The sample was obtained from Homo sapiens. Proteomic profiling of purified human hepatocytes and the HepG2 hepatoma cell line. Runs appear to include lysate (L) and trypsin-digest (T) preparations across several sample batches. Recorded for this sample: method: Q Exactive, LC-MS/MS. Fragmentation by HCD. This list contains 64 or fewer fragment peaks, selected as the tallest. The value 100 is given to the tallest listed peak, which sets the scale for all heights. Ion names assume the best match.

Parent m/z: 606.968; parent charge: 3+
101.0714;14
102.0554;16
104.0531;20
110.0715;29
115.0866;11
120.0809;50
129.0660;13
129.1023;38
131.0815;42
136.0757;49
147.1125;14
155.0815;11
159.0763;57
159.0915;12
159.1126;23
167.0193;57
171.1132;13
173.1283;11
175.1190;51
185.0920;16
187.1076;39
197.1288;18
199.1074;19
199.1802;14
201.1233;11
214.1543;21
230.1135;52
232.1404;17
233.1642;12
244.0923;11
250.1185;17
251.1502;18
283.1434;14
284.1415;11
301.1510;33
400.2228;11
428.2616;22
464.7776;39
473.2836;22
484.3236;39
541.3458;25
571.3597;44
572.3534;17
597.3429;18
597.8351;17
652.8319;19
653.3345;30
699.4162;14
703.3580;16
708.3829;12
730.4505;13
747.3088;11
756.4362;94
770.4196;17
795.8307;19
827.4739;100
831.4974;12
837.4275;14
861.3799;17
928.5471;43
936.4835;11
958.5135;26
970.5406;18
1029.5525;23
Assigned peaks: 175.1190 [y(1) +R], 484.3236 [y(4) +PVL], 571.3597 [y(5) +S], 699.4162 [y(6) +Q], 756.4362 [y(7) +G], 827.4739 [y(8) +A], 958.5135 [y(9) +M], 1029.5525 [y(10) +A], 652.8319 [y(13)(2+) +AGM(ox)], 159.0763 [b(2) +SA], 230.1135 [b(3) +A], 301.1510 [b(4) +A], 400.2228 [b(5) +V], 861.3799 [b(10)], 283.1434 [b(4)-18], 131.0815 [a(2)], 129.0660 [AG internal], 171.1132 [AV internal], 185.0920 [SP internal], 197.1288 [PV internal], 244.0923 [DAG internal], 101.0714 [immonium Q], 104.0531 [immonium M], 653.3345 [y(13)(2+) 13C]
Possible sequences: {"SAAAVDAGM(ox)AMAGQSPVLR": "firm"}
Formula: C74H127N23O26S2
Monoisotopic mass: 1817.8764 Da
Explained intensity: 48%
Neutral mass: 1817.882 Da
Residues the ladder does not order: S1-A2, A7-M9, P16-L18